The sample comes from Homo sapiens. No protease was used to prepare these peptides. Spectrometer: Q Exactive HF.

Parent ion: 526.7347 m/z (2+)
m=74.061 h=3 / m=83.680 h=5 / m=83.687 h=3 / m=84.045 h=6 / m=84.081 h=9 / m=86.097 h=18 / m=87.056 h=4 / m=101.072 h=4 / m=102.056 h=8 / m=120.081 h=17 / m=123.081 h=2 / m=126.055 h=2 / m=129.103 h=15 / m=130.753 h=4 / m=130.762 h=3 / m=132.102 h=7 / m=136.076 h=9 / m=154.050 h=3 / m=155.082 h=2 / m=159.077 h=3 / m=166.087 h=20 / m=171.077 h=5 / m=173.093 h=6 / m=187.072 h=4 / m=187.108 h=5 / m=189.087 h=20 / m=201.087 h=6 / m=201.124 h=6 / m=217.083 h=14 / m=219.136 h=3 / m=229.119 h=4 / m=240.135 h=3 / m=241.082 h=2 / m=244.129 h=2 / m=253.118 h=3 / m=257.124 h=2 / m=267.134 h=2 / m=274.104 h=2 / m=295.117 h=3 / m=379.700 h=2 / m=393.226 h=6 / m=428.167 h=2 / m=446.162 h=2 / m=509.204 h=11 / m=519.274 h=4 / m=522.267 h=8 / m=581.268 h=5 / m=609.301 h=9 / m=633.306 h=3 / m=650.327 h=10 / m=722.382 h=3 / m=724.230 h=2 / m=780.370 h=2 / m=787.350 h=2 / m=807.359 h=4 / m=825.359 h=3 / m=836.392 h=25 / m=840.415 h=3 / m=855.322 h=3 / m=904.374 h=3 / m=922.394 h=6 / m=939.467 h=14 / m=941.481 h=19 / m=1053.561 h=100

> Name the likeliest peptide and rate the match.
{"SEGEQEARF": 0.99}

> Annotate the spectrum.
| m/z | ion |
|---|---|
| 166.087 | y(1)+ |
| 393.226 | y(3)+ |
| 522.267 | y(4)+ |
| 650.327 | y(5)+ |
| 836.392 | y(7)+ |
| 217.083 | b(2)+ |
| 274.104 | b(3)+ |
| 633.306 | y(5)-NH3+ |
| 189.087 | a(2)+ |
| 84.045 | imm E-H2O |
| 101.072 | imm Q |
| 102.056 | imm E |
| 120.081 | imm F |

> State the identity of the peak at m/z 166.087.
m/z 166.087, ion y(1)+, the last residue (F), charge 1+.

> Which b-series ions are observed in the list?
b2 and b3.

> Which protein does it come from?
Protein FAM131A (FAM131A, Q6UXB0), residues 159 to 167.

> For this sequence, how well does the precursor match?
The calculated m/z equals 526.7358; accordingly, the error equals -2.1 ppm.